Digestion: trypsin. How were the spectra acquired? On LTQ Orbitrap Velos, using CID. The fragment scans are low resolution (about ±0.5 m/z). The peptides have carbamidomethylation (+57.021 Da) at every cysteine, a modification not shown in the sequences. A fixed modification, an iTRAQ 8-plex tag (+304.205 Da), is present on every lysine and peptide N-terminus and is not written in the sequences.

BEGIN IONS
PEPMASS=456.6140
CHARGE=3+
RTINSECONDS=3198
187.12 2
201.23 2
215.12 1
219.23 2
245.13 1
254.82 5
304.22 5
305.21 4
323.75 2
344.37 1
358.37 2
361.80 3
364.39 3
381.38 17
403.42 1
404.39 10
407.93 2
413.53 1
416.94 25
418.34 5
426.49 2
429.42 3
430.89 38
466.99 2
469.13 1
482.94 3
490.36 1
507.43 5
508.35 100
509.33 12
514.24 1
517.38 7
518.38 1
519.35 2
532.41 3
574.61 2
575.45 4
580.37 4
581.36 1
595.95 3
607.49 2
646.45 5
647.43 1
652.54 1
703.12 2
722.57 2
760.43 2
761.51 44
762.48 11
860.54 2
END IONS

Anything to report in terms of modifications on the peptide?
No modifications to list.

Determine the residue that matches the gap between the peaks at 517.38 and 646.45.
The residue matching the gap of 129.07 is glutamate (E), residue mass 129.04.

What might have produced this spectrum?
VLEDVGK, probability 99%

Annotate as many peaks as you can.
254.82 y(2)++; 304.22 y(3)++; 361.80 y(4)++; 381.38 b(4)++; 404.39 b(1); 430.89 b(5)++; 482.94 y(6)++; 508.35 y(2); 509.33 y(2) isotope; 517.38 b(2); 518.38 b(2) isotope; 607.49 y(3); 646.45 b(3); 647.43 b(3) isotope; 761.51 b(4); 762.48 b(4) isotope; 860.54 b(5)

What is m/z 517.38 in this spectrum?
The signal at m/z 517.38 is annotated b(2): the first 2 residues (VL), charge 1+.

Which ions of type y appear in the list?
y2, y3, y4 and y6.

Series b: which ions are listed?
b1, b2, b3, b4 and b5.

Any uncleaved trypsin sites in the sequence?
No missed sites.